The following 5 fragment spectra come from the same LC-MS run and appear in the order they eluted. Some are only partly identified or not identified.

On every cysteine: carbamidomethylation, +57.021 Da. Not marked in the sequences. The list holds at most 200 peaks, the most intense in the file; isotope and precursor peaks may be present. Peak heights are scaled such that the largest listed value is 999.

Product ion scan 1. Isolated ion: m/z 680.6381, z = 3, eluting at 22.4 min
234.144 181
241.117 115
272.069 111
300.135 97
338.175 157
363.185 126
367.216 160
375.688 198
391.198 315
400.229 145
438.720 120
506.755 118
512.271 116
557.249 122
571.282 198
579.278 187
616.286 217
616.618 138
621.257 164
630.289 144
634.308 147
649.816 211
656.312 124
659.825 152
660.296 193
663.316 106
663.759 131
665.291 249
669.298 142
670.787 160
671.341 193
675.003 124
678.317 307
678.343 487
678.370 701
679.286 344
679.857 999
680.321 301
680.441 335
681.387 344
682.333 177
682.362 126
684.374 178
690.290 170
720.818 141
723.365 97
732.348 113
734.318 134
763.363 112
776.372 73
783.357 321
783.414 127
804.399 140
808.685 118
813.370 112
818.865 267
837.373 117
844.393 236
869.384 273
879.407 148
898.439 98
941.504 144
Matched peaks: 391.198 (y3) | 763.363 (y6) | 438.720 (y7²⁺) | 690.290 (y12²⁺) | 783.357 (y14²⁺) | 818.865 (y15²⁺) | 869.384 (y16²⁺) | 557.249 (b6-NH3)
Shortlist:
* SSQTAVSDSGEDIKEDSER | 90%
Modified residues: none
Theoretical neutral mass: 2038.8927 Da
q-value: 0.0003
Stretches of unproven order: S1-Q3, V6-S7, D8-D12, K14-D16, S17-R19

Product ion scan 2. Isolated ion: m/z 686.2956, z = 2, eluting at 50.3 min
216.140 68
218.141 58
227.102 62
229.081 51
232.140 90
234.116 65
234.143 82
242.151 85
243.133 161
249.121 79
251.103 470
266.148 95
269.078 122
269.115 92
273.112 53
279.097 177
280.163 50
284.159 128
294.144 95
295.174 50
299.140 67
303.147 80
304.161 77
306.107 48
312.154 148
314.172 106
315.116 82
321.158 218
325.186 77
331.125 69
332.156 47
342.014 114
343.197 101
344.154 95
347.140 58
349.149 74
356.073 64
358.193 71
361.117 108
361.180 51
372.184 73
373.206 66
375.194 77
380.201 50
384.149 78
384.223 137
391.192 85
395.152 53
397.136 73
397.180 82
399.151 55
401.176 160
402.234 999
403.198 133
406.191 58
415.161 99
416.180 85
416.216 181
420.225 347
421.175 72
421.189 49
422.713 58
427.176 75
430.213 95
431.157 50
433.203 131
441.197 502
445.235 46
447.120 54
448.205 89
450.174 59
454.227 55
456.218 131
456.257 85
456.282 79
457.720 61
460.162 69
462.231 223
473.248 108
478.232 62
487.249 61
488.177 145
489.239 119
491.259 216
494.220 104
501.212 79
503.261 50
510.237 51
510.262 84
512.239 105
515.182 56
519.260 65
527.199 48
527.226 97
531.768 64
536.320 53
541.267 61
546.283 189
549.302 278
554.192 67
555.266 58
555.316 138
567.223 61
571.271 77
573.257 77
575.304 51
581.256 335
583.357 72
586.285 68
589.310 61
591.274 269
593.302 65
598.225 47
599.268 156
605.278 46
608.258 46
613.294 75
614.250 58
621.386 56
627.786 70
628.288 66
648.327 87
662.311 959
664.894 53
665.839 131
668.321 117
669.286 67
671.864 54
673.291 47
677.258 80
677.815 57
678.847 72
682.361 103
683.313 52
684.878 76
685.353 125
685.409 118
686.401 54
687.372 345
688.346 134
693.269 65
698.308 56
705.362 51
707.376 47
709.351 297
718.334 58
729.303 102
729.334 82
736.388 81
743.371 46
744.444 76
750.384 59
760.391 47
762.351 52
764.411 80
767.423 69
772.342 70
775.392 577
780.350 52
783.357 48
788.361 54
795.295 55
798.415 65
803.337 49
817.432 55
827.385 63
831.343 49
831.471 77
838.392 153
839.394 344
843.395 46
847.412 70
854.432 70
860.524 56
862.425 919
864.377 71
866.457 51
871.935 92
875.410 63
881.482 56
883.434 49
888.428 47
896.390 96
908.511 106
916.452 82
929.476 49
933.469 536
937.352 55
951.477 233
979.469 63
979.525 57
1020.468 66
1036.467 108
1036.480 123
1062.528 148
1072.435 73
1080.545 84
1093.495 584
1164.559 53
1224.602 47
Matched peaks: 234.143 (y2) | 402.234 (y4) | 549.302 (y5) | 1036.467 (y9) | 1093.495 (y10) | 279.097 (b2) | 384.223 (y4-H2O) | 251.103 (a2)
Shortlist:
* DYGGDEWFPASK | 90%
Modified residues: none
Theoretical neutral mass: 1370.5779 Da
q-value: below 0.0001
Stretches of unproven order: D1-Y2, G4-W7, P9-A10, S11-K12

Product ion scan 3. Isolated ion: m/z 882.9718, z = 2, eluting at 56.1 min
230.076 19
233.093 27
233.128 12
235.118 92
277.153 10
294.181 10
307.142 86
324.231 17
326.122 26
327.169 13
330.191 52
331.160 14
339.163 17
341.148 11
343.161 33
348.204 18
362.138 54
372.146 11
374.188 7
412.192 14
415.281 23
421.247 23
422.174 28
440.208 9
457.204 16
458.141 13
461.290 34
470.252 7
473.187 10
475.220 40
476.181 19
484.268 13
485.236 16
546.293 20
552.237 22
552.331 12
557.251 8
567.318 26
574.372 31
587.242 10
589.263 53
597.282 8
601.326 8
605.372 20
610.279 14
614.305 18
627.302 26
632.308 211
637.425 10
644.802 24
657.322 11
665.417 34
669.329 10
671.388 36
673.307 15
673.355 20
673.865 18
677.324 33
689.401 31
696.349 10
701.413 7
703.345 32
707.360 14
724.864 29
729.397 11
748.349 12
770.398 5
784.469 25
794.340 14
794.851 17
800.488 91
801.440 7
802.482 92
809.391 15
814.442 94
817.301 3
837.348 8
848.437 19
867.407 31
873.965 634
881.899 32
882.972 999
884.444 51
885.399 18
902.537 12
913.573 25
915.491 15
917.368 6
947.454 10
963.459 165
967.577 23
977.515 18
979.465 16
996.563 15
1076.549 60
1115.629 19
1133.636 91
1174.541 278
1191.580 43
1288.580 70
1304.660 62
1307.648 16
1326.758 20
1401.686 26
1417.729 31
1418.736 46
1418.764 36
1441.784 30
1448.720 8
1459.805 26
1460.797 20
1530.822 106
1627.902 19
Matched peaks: 307.142 (y2) | 422.174 (y3) | 632.308 (y5) | 703.345 (y6) | 963.459 (y8) | 1076.549 (y9) | 1191.580 (y10) | 1304.660 (y11) | 1417.729 (y12) | 1530.822 (y13) | 1627.902 (y14) | 814.442 (y14²⁺) | 235.118 (b2) | 348.204 (b3) | 461.290 (b4) | 574.372 (b5) | 689.401 (b6) | 802.482 (b7) | 1133.636 (b10) | 567.318 (b10²⁺) | 614.305 (y5-H2O) | 1174.541 (y10-NH3) | 330.191 (b3-H2O) | 671.388 (b6-H2O) | 784.469 (b7-H2O) | 1115.629 (b10-H2O) | 873.965 (parent-H2O²⁺) | 882.972 (parent²⁺) | 324.231 (internal PLI) | 657.322 (internal PYAPLD) | 1418.736 (y12 iso1)
Shortlist:
* HPLILDLPYAPLDCK | 99%
Modified residues: only the fixed ones
Theoretical neutral mass: 1763.9280 Da
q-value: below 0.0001
Stretches of unproven order: P8-Y9, P11-L12, C14-K15

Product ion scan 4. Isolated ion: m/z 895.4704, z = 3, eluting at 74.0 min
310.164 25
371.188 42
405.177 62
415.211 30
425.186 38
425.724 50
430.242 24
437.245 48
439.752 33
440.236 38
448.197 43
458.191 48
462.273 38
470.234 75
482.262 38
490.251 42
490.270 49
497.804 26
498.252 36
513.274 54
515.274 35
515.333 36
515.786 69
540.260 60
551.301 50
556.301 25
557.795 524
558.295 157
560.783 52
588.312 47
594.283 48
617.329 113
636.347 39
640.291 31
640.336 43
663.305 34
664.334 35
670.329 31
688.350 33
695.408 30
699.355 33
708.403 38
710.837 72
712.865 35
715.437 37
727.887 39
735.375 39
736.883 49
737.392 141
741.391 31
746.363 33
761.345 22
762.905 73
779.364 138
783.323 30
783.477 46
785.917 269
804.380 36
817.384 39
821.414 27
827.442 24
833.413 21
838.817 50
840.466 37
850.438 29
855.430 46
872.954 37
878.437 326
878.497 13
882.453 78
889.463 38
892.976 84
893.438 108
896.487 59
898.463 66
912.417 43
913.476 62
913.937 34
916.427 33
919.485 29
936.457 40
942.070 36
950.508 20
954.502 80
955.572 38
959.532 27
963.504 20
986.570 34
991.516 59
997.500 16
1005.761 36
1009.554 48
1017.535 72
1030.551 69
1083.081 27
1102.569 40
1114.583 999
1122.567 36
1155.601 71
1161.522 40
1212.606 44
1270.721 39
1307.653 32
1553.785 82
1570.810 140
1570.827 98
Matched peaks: 462.273 (y4) | 1017.535 (y9) | 1114.583 (y10) | 557.795 (y10²⁺) | 405.177 (b4) | 617.329 (b6) | 1030.551 (b10) | 1570.827 (b16) | 913.476 (b9-H2O) | 1155.601 (b12-NH3) | 1553.785 (b16-NH3) | 889.463 (parent-H2O³⁺) | 558.295 (y10²⁺ iso1)
Shortlist:
* FAGELVNSLVAAGQNVPPELTDLAMK | 60%
* anything else | 40%

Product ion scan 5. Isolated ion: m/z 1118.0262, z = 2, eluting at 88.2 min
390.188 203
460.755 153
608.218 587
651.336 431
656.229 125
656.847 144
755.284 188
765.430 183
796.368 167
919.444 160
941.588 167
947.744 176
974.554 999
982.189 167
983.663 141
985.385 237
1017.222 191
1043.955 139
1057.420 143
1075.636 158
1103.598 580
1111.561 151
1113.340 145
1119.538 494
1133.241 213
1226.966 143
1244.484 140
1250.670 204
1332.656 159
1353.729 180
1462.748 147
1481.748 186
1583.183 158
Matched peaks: 651.336 (y5) | 974.554 (y8) | 1103.598 (y9) | 1250.670 (y10) | 608.218 (b5) | 755.284 (b6) | 985.385 (b8) | 1462.748 (y12-H2O)
Shortlist:
* DVDDYFETFEPLLFEEVK | 90%
Modified residues: none
Theoretical neutral mass: 2234.0307 Da
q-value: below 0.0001
Stretches of unproven order: D1-Y5, E7-T8, P11-L13, F14-K18

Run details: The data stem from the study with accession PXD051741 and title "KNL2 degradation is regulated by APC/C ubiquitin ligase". This one is from Arabidopsis thaliana. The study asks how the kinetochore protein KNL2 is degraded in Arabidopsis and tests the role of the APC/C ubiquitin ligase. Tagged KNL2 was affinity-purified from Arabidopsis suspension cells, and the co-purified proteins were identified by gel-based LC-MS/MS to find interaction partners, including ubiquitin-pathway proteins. Conditions of this sample: extract: IgG bead affinity purification, in-gel tryptic digest. Proteins were subjected to digestion with trypsin. The data come from maXis.